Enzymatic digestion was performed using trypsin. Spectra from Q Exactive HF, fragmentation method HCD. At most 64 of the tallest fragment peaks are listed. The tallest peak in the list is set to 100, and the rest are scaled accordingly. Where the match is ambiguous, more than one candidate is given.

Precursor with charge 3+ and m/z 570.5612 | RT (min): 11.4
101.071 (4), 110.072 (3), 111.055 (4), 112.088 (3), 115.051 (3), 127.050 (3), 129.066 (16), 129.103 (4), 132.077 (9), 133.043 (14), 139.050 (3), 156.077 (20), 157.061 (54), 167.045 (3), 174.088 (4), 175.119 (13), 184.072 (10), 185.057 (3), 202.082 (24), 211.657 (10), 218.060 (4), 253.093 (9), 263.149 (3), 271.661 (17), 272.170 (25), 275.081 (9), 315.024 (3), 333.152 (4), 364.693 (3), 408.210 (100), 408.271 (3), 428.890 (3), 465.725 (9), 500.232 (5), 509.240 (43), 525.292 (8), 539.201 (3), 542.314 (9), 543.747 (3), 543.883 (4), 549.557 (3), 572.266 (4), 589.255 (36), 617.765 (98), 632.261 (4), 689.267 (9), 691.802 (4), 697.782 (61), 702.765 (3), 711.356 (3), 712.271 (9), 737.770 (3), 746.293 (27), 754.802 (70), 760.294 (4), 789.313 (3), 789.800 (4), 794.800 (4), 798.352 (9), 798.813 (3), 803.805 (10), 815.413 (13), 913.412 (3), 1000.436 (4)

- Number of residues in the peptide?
  15 amino acid residues.

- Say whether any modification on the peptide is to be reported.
  Yes, report carbamidomethylation on the N-terminus, carbamidomethylation on C4 and carbamidomethylation on C6.

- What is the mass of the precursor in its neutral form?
  1708.662 Da, the result of (m/z minus 1.00728) times 3.

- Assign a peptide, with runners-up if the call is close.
  (cam)-GSNC(cam)GC(cam)SDSGENRPR [fairly high]

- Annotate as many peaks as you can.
  408.210 y7++
617.765 y11++
754.802 y13++
697.782 y12++
509.240 y9++
589.255 y10++
746.293 y13-NH3++
272.170 y2+
202.082 b2+
271.661 y4++
133.043 immonium C(cam)
815.413 y7+
175.119 y1+
184.072 b2-H2O+
689.267 y12-NH3++
465.725 y8++
275.081 int NC(cam)
542.314 y4+
525.292 y4-NH3+
500.232 y9-H2O++
789.800 y14-NH3++
218.060 int C(cam)G
174.088 a2+
1000.436 y9-NH3+
913.412 y8-NH3+
364.693 y6++
711.356 y6-NH3+
115.051 b1+
112.088 immonium R-NH3
263.149 y4-NH3++
789.313 y14-H2O++

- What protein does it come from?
  Uncharacterized protein (CD630_15810, Q186D6), residues 42 to 56.